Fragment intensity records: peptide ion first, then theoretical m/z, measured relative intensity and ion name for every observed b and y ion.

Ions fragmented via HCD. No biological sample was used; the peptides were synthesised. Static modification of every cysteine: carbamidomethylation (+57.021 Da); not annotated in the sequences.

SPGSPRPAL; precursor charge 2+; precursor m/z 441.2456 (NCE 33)
132.1019	2	y1
185.0921	15	b2
203.1390	1	y2
242.1135	12	b3
277.1765	3	y5^2+
291.6534	1	b6^2+
300.1918	6	y3
320.6925	1	y6^2+
329.1456	4	b4
375.6983	1	b8^2+
397.7296	42	y8^2+
456.2929	2	y4
553.3456	47	y5
582.2994	1	b6
640.3777	21	y6
697.3992	100	y7
750.3893	1	b8
794.4519	6	y8

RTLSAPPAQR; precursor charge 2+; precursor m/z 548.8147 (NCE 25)
175.1190	100	y1
371.2401	13	b3
458.2722	15	b4
461.7589	16	b9^2+
471.2674	12	y4
529.3093	76	b5
568.3202	29	y5
626.3621	16	b6
726.3893	16	y7
794.4519	32	b8
839.4734	11	y8
922.5105	94	b9
940.5211	77	y9

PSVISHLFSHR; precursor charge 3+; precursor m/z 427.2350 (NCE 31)
175.1190	31	y1
185.0921	24	b2
273.6428	2	y4^2+
284.1605	11	b3
311.1714	34	b6^2+
312.1779	15	y2
330.1848	7	y5^2+
367.7134	7	b7^2+
397.2445	3	b4
398.7143	36	y6^2+
399.2099	52	y3
442.2303	43	y7^2+
484.2766	8	b5
498.7723	39	y8^2+
546.2783	100	y4
548.3065	28	y9^2+
591.8226	78	y10^2+
621.3355	12	b6
659.3624	59	y5
796.4213	19	y6
883.4533	36	y7
996.5374	12	y8

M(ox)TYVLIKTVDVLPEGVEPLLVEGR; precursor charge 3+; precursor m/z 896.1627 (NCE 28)
175.1190	1	y1
232.1404	5	y2
249.0903	12	b2
361.1830	8	y3
392.2398	6	y7^2+
412.1537	8	b3
456.7611	1	y8^2+
460.2514	9	y4
483.7701	1	b8^2+
511.2221	9	b4
533.3043	1	b9^2+
573.3355	5	y5
590.8177	13	b10^2+
599.3273	1	y11^2+
624.3062	11	b5
640.3519	9	b11^2+
647.8537	100	y12^2+
686.4196	2	y6
696.8940	3	b12^2+
704.3958	8	y13^2+
737.3902	14	b6
745.4203	1	b13^2+
783.4723	48	y7
838.4524	2	b15^2+
865.4852	2	b7
887.9866	2	b16^2+
912.5149	25	y8
966.5328	1	b8
975.5490	1	y18^2+
1011.5833	6	y9
1032.0909	1	y19^2+
1065.6013	2	b9
1068.6047	18	y10
1088.6331	1	y20^2+
1138.1672	1	y21^2+
1163.6526	1	b21^2+
1180.6282	7	b10
1197.6473	7	y11
1219.6989	1	y22^2+
1279.6967	10	b11
1294.7002	59	y12
1392.7808	15	b12
1407.7842	2	y13

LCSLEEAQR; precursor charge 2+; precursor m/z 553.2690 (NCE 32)
175.1190	7	y1
252.1323	3	y4^2+
274.1220	27	b2
303.1775	4	y2
316.6536	1	y5^2+
361.1540	9	b3
373.1956	1	y6^2+
374.2146	13	y3
474.2381	1	b4
496.7269	8	y8^2+
503.2572	21	y4
603.2807	1	b5
632.2998	30	y5
745.3839	21	y6
832.4159	100	y7
992.4466	14	y8

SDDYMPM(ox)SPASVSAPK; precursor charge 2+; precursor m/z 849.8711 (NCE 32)
147.1128	3	y1
203.0663	11	b2
244.1656	28	y2
315.2027	5	y3
318.0932	100	b3
378.7162	1	y8^2+
402.2347	13	y4
481.1565	32	b4
495.7499	1	y10^2+
501.3031	4	y5
544.2762	71	y11^2+
588.3351	6	y6
609.7965	9	y12^2+
612.1970	8	b5
659.3723	2	y7
691.3282	1	y13^2+
756.4250	25	y8
843.4570	27	y9
990.4924	7	y10
1087.5452	99	y11
1218.5857	6	y12

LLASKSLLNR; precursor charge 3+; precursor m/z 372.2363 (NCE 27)
175.1190	7	y1
201.6266	1	y3^2+
227.1754	13	b2
289.1619	8	y2
365.7321	26	y6^2+
402.2459	20	y3
409.2481	34	y7^2+
444.7667	78	y8^2+
501.3087	42	y9^2+
515.3300	23	y4
600.3715	2	b6
602.3621	100	y5
730.4570	16	y6
817.4890	16	y7
888.5261	3	y8

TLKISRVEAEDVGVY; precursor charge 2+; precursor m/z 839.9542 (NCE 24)
182.0812	9	y1
215.1390	5	b2
281.1496	7	y2
338.1711	3	y3
343.2340	2	b3
437.2395	6	y4
456.3181	4	b4
499.8033	1	b9^2+
552.2664	1	y5
564.3246	6	b10^2+
621.8381	33	b11^2+
671.3723	35	b12^2+
681.3090	1	y6
699.8830	100	b13^2+
732.8883	8	y13^2+
749.4172	100	b14^2+
752.3461	2	y7
798.5196	4	b7
881.3887	1	y8
927.5622	8	b8
998.5993	5	b9
1127.6418	9	b10
1223.5902	6	y11
1242.6688	11	b11
1336.6743	4	y12
1341.7373	9	b12
1398.7587	11	b13
1497.8271	1	b14

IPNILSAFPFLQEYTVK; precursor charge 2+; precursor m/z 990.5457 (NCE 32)
147.1128	12	y1
211.1441	32	b2
246.1812	8	y2
325.1870	100	b3
347.2289	6	y3
438.2711	35	b4
510.2922	13	y4
636.3372	6	y10^2+
639.3348	13	y5
767.3934	12	y6
856.4927	11	b8
1124.5986	41	y9
1271.6670	15	y10
1429.7362	25	y12
1542.8203	14	y13

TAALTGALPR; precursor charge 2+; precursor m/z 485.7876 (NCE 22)
173.0921	41	b2
175.1190	6	y1
244.1292	51	b3
272.1717	13	y2
357.2133	28	b4
385.2558	7	y3
399.7452	9	y8^2+
435.2638	3	y9^2+
456.2929	6	y4
458.2609	17	b5
513.3143	63	y5
515.2824	3	b6
614.3621	100	y6
727.4461	32	y7
798.4832	49	y8

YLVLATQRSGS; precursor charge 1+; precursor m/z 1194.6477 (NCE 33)
250.1034	4	y3
277.1547	100	b2
376.2231	92	b3
406.2045	21	y4
489.3072	28	b4
534.2631	16	y5
560.3442	17	b5
635.3107	16	y6
661.3920	15	b6
706.3478	16	y7
789.4505	5	b7
819.4319	12	y8
918.5003	7	y9
945.5516	53	b8
1031.5844	6	y10
1032.5836	16	b9
1089.6051	22	b10

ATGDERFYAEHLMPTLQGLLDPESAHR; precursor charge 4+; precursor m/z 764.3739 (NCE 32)
173.0921	1	b2
175.1190	6	y1
235.6271	1	y4^2+
300.1484	1	y5^2+
312.1779	3	y2
348.6748	39	y6^2+
383.2150	2	y3
406.1883	6	y7^2+
462.7303	2	y8^2+
470.2470	15	y4
519.2723	1	y9^2+
540.2488	1	b14^3+
547.7831	1	y10^2+
573.9313	1	b15^3+
599.2896	9	y5
611.6260	1	b16^3+
611.8124	1	y11^2+
630.2842	1	b6
639.2809	16	b11^2+
654.3123	1	b17^3+
673.3194	6	b18^3+
695.8229	21	b12^2+
696.3423	100	y6
761.3432	23	b13^2+
767.4046	2	y14^2+
809.8696	1	b14^2+
811.3693	28	y7
819.4020	1	b22^3+
832.9249	1	y15^2+
860.3934	16	b15^2+
862.4162	1	b23^3+
916.9354	10	b16^2+
924.4534	16	y8
940.4159	1	b8
980.9647	7	b17^2+
1009.4755	32	b18^2+
1011.4531	4	b9
1037.5375	2	y9
1066.0175	8	b19^2+
1094.5588	7	y10
1122.5596	1	b20^2+
1140.4956	7	b10
1180.0730	3	b21^2+
1222.6174	1	y11
1277.5546	3	b11
1390.6385	4	b12
1521.6791	10	b13

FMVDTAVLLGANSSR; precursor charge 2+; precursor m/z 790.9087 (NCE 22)
175.1190	5	y1
279.1162	20	b2
349.1830	7	y3
378.1846	11	b3
463.2259	11	y4
493.2115	7	b4
534.2631	19	y5
591.2845	100	y6
594.2592	9	b5
651.8542	8	y13^2+
665.2963	17	b6
704.3686	51	y7
764.3647	15	b7
817.4526	56	y8
877.4488	24	b8
916.5211	37	y9
987.5582	23	y10
990.5328	28	b9
1047.5543	5	b10
1088.6058	8	y11
1203.6328	27	y12
1302.7012	21	y13

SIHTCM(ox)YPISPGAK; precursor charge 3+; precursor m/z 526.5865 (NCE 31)
147.1128	9	y1
201.1234	3	b2
218.1499	2	y2
275.1714	4	y3
300.1339	6	b5^2+
335.2001	28	y7^2+
338.1823	3	b3
372.2242	39	y4
373.6516	12	b6^2+
439.2299	4	b4
455.1833	4	b7^2+
459.2562	37	y5
572.3402	17	y6
599.2606	17	b5
669.3930	100	y7
689.3181	1	y12^2+
746.2960	38	b6
832.4564	7	y8
909.3593	15	b7